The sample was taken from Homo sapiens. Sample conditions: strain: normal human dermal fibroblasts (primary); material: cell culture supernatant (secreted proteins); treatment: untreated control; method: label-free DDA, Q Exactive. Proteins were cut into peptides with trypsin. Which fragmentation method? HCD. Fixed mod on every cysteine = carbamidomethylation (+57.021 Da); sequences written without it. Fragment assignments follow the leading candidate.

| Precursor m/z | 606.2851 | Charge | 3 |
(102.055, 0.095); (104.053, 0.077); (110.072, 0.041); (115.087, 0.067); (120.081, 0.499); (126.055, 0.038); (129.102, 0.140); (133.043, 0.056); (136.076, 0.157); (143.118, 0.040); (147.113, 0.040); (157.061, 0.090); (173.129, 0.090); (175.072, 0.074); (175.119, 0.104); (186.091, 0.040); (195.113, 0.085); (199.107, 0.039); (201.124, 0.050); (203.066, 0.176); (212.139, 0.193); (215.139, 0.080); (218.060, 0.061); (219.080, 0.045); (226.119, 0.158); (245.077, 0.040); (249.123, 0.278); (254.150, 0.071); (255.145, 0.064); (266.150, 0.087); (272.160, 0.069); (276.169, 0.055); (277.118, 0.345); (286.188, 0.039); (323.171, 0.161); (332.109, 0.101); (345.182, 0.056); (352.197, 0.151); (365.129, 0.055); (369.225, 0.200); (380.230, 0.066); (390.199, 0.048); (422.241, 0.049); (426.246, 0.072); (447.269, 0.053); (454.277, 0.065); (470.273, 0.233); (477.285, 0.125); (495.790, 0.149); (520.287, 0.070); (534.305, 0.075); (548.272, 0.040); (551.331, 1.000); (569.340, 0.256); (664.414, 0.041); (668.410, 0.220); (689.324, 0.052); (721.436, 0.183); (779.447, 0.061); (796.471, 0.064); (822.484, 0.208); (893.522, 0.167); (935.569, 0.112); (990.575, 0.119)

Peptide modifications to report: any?
No, nothing to report.

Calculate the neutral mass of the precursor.
With 1.00728 as the proton mass, (m/z − 1.00728) × 3 = 1815.833 Da.

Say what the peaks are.
175.12 y1 +R
369.23 y3 +PP
470.27 y4 +T
569.34 y5 +V
668.41 y6 +V
796.47 y7 +Q
893.52 y8 +P
447.27 y8++
990.58 y9 +P
495.79 y9++
203.07 b2 +SD
332.11 b3 +E
255.15 y2-NH3
352.20 y3-NH3
551.33 y5-H2O
276.17 y5-H2O++
779.45 y7-NH3
175.07 a2
173.13 internal VT-CO
195.11 internal PP
199.11 internal TP
201.12 internal VT
218.06 internal GC
226.12 internal PQ
245.08 internal DE
249.12 internal EF-CO
277.12 internal EF
323.17 internal PPQ
365.13 internal FGC
422.24 internal PPQV
102.06 immonium E
104.05 immonium M
120.08 immonium F
133.04 immonium C(cam)

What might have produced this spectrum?
SDEFGCMPPQVVTPPR, very strong